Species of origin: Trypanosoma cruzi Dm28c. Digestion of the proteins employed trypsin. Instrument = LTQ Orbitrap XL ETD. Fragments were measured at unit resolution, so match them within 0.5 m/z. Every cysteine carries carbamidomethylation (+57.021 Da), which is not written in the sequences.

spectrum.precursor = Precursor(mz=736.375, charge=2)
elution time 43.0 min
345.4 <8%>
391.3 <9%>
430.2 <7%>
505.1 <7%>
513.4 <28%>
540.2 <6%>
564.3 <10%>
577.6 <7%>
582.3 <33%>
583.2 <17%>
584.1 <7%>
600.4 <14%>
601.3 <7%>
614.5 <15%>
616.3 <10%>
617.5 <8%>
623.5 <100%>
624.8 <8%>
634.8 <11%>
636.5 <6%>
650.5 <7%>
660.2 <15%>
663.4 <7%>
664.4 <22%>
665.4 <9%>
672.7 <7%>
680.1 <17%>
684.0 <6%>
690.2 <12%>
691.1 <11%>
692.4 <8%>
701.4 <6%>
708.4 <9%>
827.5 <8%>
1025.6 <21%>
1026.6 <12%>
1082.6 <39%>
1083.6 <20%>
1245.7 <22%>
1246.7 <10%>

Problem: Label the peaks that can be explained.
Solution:
y3 +TDR: 391.3
y5 +SV: 577.6
y6 +S: 664.4
y7 +Y: 827.5
y9 +PT: 1025.6
y9^2+: 513.4
y10 +G: 1082.6
y11 +Y: 1245.7
y11^2+: 623.5
y12^2+ +L: 680.1
y11-H2O^2+: 614.5
y6 isotope: 665.4
y9 isotope: 1026.6
y10 isotope: 1083.6
y11 isotope: 1246.7

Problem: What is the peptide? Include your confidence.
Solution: ILYGPTYSSVTDR (99%)

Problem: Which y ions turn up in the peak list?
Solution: y3, y5, y6, y7, y9, y10, y11 and y12.